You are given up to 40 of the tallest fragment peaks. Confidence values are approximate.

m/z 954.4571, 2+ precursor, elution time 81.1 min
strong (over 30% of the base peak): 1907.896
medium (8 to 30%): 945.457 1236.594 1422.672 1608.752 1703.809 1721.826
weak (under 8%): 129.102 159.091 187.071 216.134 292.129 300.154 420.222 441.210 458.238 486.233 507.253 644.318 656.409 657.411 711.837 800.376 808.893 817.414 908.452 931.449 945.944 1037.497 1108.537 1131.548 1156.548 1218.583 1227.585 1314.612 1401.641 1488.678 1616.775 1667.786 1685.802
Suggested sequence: GELWWQAERASSSKSW (0.99)
Mods: none; Explained intensity: 89%; Cleavages seen: 14 of 15; Protein: T-cell surface glycoprotein CD4 (CD4, P01730); Taxon: Homo sapiens; Measured neutral mass: 1906.900 Da
Peak identities: [(159.091, "Imm-W"), (187.071, "b2"), (216.134, "internal SK"), (292.129, "y2"), (300.154, "b3"), (420.222, "y3"), (458.238, "a4"), (486.233, "b4"), (507.253, "y4"), (711.837, "y12++"), (800.376, "b6"), (808.893, "b14++"), (908.452, "y8"), (945.457, "p-H2O++"), (945.944, "p-NH3++"), (1037.497, "y9"), (1108.537, "y10"), (1156.548, "b9"), (1218.583, "y11-H2O"), (1227.585, "b10"), (1236.594, "y11"), (1314.612, "b11"), (1401.641, "b12"), (1422.672, "y12"), (1488.678, "b13"), (1608.752, "y13"), (1616.775, "b14"), (1685.802, "b15-H2O"), (1703.809, "b15"), (1721.826, "y14"), (1907.896, "p")]

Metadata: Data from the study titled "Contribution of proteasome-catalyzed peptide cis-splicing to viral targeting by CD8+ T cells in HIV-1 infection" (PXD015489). The sample under study is from Homo sapiens. Conditions of this sample: strain: CD4.221 HLA-C*03:03 transfectant; material: B cell line cells; treatment: HIV-1 NL4-3 infection; extract: HLA class I-bound peptides (W6/32 immunoprecipitation). These are peptides measured without any protease digest. Instrument for these spectra: Orbitrap Fusion Lumos.